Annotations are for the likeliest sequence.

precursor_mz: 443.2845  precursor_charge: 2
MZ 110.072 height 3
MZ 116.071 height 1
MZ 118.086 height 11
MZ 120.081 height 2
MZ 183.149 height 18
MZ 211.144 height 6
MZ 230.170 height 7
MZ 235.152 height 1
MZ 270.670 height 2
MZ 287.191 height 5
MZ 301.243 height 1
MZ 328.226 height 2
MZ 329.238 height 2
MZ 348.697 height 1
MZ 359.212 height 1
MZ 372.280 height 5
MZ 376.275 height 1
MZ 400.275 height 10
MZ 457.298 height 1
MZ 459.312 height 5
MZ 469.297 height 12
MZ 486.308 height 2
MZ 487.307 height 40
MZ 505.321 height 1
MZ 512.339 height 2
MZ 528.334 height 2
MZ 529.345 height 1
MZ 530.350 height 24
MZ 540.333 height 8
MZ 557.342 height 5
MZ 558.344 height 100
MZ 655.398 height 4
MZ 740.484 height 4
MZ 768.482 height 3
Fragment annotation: {"118.09": "y1 +V", "328.23": "y3 +PI", "287.19": "b1 +(tmt)-G", "400.28": "b2 +L", "487.31": "b3 +S", "558.34": "b4 +A", "655.40": "b5 +P", "768.48": "b6 +I", "469.30": "b3-H2O", "540.33": "b4-H2O", "372.28": "a2", "459.31": "a3", "530.35": "a4", "740.48": "a6", "183.15": "int(PI-CO)", "211.14": "int(PI)", "230.17": "tag ion"}
Possible identities:
1) (tmt)-GLSAPIV, 98%
Theoretical neutral mass: 884.5534 Da; Error: +1.2 ppm; Intensity explained: 89%; Cleavage: one end was not made by the enzyme; Residues whose order the peaks leave open: none

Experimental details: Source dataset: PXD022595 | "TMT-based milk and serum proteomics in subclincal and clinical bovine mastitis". The material is from Bos taurus. BCA protein assay; 35 µg protein reduced (DTT), alkylated (IAA), acetone-precipitated, trypsin-digested; TMT sixplex labelling with pooled internal standard; DDA LC-MS/MS on Q Exactive. Conditions of this sample: material: serum. Proteins were proteolysed with trypsin. MS instrument: Q Exactive.